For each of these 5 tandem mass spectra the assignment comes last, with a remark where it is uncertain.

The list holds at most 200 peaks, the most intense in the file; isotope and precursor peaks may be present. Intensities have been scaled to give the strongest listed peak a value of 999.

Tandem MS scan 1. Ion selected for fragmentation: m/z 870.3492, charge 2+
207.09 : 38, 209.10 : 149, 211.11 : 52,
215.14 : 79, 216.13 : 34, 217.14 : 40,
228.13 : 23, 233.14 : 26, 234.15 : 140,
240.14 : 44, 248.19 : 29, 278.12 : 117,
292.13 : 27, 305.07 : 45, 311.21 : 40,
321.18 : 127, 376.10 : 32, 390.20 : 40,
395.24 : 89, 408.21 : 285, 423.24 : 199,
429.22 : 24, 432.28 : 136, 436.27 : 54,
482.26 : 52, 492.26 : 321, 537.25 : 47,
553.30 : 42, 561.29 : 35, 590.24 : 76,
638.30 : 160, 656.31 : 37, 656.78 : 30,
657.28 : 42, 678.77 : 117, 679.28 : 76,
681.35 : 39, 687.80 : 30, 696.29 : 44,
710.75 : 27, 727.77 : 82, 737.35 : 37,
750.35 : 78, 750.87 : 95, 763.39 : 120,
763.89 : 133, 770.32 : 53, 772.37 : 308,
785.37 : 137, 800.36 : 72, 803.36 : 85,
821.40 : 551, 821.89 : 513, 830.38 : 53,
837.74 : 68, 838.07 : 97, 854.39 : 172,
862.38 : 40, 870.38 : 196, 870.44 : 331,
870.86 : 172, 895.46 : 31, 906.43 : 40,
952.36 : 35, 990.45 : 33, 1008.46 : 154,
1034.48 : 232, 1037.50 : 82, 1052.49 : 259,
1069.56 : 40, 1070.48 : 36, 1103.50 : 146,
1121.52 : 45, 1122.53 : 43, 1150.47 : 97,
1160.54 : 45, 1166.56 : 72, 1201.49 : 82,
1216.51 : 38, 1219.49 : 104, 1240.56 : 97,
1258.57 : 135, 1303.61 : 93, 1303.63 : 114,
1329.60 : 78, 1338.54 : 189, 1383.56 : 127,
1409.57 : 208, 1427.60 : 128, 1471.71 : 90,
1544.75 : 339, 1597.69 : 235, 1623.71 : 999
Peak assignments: 492.26 b5-H3PO4 | 408.21 y4 | 1052.49 y10-H3PO4 | 423.24 b4 | 854.39 y8-H3PO4 | 638.30 y6 | 234.15 y2 | 785.37 y7 | 1427.60 y13-H3PO4 | 321.18 y3 | 678.77 y12-H3PO4++ | 1219.49 y11-H3PO4 | 1150.47 y10 | 395.24 a4 | 727.77 y12++ | 215.14 b2 | 590.24 b5 | 770.32 b7-H2O | 537.25 y5 | 390.20 y4-H2O | 952.36 y8 | 216.13 y2-H2O | 376.10 internal AHS(ph)
Top candidate: TIAHS(ph)PTS(ph)FTESSSK, 0.95
Precursor mass error: -0.8 ppm

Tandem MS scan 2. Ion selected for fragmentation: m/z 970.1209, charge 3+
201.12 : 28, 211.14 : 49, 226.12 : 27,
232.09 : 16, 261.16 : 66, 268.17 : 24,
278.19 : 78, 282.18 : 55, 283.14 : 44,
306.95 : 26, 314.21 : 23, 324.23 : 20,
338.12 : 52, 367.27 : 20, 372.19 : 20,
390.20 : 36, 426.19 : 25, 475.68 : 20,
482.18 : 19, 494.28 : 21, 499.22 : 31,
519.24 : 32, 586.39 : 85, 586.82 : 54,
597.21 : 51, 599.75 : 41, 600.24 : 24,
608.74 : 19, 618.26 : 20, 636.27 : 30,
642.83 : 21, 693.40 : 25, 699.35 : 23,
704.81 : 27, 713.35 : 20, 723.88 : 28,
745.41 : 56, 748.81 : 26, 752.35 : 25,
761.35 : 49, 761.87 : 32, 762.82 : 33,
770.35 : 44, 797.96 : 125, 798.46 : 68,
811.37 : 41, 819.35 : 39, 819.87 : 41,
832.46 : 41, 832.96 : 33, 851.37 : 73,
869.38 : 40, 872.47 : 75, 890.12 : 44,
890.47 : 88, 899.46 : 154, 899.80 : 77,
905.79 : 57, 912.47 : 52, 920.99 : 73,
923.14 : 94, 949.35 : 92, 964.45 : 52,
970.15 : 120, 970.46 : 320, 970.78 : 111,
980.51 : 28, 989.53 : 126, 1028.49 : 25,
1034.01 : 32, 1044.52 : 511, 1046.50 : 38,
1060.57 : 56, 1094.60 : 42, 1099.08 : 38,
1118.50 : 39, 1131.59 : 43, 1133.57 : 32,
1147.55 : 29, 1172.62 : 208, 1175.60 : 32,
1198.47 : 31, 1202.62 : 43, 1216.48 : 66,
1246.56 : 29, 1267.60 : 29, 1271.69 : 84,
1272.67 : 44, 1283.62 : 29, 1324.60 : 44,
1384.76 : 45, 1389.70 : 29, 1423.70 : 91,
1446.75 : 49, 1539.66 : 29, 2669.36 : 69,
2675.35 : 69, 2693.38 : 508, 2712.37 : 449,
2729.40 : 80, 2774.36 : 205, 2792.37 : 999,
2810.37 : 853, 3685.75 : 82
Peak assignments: 1044.52 y9 | 1172.62 y10 | 797.96 y14++ | 949.35 b8 | 1271.69 y11 | 872.47 y15-H2O++ | 851.37 b8-H3PO4 | 261.16 y2 | 1216.48 b11-H3PO4 | 745.41 y6 | 586.82 y10++ | 338.12 b2 | 964.45 precursor-NH3+++ | 597.21 b5 | 1384.76 y12 | 770.35 b14-H3PO4++ | 1324.60 b23++ | 832.46 y15-H3PO4++ | 819.35 b14++ | 390.20 y3 | 832.96 y15-H3PO4++ M+1 | 762.82 b13++ | 519.24 y4 | 499.22 b5-H3PO4 | 980.51 y17++ | 426.19 b8-H3PO4++ | 324.23 internal PLL | 372.19 y3-H2O | 608.74 b11-H3PO4++ | 482.18 b4
Top candidate: RT(ph)GSDHTNPTS(ph)PLLVKPSDLLEENK, 0.75; else RTGS(ph)DHTNPTS(ph)PLLVKPSDLLEENK, 0.20
The doubt is over which residue is modified.

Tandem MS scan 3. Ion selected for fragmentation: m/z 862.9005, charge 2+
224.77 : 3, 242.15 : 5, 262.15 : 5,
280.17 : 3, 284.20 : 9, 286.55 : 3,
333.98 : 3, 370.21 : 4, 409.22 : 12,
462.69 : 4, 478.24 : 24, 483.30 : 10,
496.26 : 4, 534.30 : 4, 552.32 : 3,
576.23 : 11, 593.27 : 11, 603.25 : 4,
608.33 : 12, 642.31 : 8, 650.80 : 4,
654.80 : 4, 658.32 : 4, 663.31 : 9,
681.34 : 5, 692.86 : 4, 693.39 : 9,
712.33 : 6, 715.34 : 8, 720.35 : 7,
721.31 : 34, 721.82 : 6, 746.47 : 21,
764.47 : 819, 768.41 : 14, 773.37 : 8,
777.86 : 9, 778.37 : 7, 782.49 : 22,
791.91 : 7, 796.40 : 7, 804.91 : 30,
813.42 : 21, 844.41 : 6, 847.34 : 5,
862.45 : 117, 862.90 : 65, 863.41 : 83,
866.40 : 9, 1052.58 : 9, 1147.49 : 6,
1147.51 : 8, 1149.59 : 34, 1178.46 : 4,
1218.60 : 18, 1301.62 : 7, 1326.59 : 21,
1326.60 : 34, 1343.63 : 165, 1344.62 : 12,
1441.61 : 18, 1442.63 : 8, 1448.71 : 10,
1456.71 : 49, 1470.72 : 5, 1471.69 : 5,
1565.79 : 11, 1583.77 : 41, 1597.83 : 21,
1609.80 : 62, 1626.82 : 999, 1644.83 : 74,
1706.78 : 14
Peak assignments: 1343.63 y11-H3PO4 | 863.41 precursor++ M+1 | 862.90 precursor++ | 1456.71 y12-H3PO4 | 1149.59 b10 | 721.31 y11++ | 478.24 y4-H3PO4 | 1441.61 y11 | 1218.60 b11-H3PO4 | 409.22 y3 | 576.23 y4 | 593.27 y5-H3PO4 | 777.86 y12++ | 284.20 b3 | 1147.51 y9-H3PO4 | 847.34 y6 | 262.15 y2
Top candidate: AVLPVTC(cam)HRDS(ph)FSR, 0.85; else something else, 0.15
Precursor mass error: -0.1 ppm

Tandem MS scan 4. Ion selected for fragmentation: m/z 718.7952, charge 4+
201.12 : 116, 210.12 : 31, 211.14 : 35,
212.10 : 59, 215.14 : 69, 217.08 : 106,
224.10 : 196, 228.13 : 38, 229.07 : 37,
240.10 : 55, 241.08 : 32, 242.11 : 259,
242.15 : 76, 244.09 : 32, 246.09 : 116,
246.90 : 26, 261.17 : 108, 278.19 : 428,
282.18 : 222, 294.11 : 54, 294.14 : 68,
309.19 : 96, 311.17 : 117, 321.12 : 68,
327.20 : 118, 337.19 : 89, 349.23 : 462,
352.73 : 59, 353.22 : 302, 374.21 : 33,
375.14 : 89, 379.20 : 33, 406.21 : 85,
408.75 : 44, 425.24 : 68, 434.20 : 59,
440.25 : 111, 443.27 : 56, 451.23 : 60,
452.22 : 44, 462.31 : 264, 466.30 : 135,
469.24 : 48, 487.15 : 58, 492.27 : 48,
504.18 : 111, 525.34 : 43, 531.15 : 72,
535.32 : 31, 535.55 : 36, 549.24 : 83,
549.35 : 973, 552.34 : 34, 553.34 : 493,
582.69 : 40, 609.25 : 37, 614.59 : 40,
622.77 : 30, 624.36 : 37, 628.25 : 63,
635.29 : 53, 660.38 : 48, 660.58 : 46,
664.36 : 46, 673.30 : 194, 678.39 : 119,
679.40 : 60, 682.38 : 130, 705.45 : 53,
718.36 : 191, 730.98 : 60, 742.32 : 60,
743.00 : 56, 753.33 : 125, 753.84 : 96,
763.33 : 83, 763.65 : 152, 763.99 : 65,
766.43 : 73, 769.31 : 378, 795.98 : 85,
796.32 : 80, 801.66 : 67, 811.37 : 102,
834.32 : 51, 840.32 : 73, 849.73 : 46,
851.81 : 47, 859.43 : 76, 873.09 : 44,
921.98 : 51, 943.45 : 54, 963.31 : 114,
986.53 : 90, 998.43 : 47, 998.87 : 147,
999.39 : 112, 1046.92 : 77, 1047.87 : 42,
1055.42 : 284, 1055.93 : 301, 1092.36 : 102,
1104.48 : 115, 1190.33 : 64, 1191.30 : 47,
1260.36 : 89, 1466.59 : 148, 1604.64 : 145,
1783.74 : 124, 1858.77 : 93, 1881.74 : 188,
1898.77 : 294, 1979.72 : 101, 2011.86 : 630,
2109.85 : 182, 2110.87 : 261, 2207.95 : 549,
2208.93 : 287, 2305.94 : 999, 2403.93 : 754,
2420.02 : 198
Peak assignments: 2305.94 y19-H3PO4 | 2403.93 y19 | 1055.42 y17-H3PO4++ | 242.11 b3 | 2420.02 y20-H3PO4 | 224.10 b3-H2O | 673.30 y5 | 1881.74 y15-H3PO4 | 2109.85 y17-H3PO4 | 1466.59 y12-H3PO4 | 998.87 y16-H3PO4++ | 311.17 internal NPV | 1979.72 y15 | 337.19 b4-H2O | 425.24 internal PVLD | 451.23 b5-H2O | 742.32 y6-H3PO4 | 635.29 b17+++ | 469.24 b5 | 660.58 y15+++ | 452.22 b5-NH3 | 1047.87 y16++
Top candidate: GPSLNPVLDYDHGSRS(ph)QES(ph)GYYDR, 0.30; else GPSLNPVLDYDHGS(ph)RSQES(ph)GYYDR, 0.25; else GPSLNPVLDY(ph)DHGSRSQES(ph)GYYDR, 0.10; else GPSLNPVLDYDHGS(ph)RS(ph)QESGYYDR, 0.10; else something else, 0.25
The doubt is over which residue is modified.

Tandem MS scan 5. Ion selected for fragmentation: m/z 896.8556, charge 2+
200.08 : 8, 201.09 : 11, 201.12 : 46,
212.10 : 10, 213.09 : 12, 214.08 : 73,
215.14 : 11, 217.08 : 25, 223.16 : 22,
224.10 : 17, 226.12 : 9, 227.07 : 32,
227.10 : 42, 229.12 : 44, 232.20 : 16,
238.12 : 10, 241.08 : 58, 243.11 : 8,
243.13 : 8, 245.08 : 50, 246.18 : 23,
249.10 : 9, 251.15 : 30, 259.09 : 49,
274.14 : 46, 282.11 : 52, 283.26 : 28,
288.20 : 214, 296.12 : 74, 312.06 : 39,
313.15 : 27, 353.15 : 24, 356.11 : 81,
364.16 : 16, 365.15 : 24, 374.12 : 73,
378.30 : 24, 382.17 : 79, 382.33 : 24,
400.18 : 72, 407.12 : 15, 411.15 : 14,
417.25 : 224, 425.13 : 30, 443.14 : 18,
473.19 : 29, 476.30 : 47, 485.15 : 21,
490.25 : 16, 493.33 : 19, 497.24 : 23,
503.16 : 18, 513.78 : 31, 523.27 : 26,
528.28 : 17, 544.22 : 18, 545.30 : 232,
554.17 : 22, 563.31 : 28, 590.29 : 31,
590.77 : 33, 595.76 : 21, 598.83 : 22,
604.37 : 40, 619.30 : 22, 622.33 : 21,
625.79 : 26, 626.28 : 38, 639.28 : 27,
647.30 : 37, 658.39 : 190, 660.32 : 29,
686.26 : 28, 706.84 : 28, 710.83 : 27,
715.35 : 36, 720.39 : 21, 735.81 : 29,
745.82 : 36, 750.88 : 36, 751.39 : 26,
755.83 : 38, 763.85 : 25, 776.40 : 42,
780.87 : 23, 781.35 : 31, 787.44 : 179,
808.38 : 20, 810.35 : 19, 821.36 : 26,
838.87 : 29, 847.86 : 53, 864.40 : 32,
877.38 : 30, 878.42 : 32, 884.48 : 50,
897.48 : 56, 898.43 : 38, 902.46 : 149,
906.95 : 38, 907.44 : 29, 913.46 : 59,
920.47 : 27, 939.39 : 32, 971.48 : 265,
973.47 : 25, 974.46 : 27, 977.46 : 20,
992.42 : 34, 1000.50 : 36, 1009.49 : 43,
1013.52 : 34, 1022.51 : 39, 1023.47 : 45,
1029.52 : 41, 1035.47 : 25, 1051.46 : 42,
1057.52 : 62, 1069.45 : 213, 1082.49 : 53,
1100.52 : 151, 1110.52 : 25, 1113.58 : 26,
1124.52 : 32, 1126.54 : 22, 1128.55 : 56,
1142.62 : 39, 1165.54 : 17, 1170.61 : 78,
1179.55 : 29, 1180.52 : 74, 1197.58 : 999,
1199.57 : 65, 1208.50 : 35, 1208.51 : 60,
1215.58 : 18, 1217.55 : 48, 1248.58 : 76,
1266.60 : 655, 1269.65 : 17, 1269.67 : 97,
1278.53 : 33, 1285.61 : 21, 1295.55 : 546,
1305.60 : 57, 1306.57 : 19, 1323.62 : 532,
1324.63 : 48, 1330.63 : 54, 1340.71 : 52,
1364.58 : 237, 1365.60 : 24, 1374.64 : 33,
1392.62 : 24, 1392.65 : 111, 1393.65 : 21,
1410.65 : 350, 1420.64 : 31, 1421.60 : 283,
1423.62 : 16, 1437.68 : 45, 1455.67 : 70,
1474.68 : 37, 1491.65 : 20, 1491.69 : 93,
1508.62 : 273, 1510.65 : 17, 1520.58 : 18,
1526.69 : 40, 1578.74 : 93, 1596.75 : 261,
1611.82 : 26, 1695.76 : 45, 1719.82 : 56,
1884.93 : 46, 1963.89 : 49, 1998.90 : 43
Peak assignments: 1197.58 y10-H3PO4 | 1295.55 y10 | 1421.60 y12-H3PO4 | 1508.62 y13-H3PO4 | 971.48 y8-H3PO4 | 1364.58 y11-H3PO4 | 545.30 y4 | 417.25 y3 | 288.20 y2 | 1069.45 y8 | 658.39 y5 | 787.44 y6 | 1100.52 y9-H3PO4 | 902.46 y7 | 400.18 b5-H3PO4 | 847.86 precursor-H3PO4++ | 245.08 internal DE | 274.14 b3 | 1051.46 y8-H2O | 227.10 internal PE | 312.06 internal SGS(ph) | 626.28 b7-H3PO4 | 1278.53 y10-NH3 | 227.07 internal DE-H2O | 639.28 y10-H2O++ | 313.15 b4-H2O | 217.08 internal DE-CO | 497.24 b6-H3PO4 | 528.28 y4-NH3 | 215.14 internal EL-CO | 243.13 internal EL
Top candidate: SVSGS(ph)PES(ph)DELQELR, 0.99
Precursor mass error: +0.1 ppm

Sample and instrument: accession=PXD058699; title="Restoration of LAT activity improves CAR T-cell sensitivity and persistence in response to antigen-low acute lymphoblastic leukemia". The sample originates from Homo sapiens. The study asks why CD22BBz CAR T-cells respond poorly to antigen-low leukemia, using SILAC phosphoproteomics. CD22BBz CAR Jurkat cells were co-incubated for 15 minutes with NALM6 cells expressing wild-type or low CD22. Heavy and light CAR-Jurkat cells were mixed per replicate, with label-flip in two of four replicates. Protease for the digest: trypsin. Measurements were performed with Q Exactive HF-X as the instrument. The peak lists were processed by MaxQuant, which moves fragments of known charge to their 1+ m/z.